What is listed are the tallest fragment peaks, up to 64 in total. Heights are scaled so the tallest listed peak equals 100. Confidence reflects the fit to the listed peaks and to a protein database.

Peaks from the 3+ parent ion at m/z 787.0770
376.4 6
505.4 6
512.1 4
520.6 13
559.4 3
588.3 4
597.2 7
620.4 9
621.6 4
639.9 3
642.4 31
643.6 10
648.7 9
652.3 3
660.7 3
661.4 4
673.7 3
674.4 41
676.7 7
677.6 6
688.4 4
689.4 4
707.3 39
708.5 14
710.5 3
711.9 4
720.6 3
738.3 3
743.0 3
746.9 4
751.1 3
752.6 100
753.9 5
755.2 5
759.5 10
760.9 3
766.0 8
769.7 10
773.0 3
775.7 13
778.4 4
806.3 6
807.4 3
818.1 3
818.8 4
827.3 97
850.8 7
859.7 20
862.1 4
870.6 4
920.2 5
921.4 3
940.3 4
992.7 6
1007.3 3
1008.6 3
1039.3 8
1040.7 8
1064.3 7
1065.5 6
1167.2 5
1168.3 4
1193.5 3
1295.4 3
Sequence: (+229.16)-DSPLPSNVQQGSNVSDEK(+229.16)
Confidence: firm
Other contenders: none
Theoretical neutral mass: 2358.2069 Da | Matched intensity: 44% | Backbone bonds with an ion: 9 of 17 | Stretches of unproven order: D1-L4, P5-N7, G11-N13
Interpreted peaks: 376.4: y1, 505.4: y2, 620.4: y3, 707.3: y4, 806.3: y5, 710.5: y11(2+), 859.7: y14(2+), 642.4: b4, 520.6: b8(2+), 648.7: b10(2+), 827.3: b14(2+), 870.6: b15(2+), 992.7: b17(2+), 621.6: y3 isotope, 643.6: b4 isotope, 708.5: y4 isotope, 807.4: y5 isotope

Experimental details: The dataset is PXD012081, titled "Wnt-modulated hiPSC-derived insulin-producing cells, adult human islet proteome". The biological source of the sample is Homo sapiens. Sample conditions: run type: fraction series; material: hiPSC-derived pancreatic endocrine cells and adult pancreatic islets (mixed in TMT pool); extract: basic pH reversed-phase peptide fraction. Proteins were cut into peptides with trypsin. Spectra were acquired by CID fragmentation; the instrument was Orbitrap Fusion. Low-resolution MS/MS; allow 0.5 m/z on fragment masses.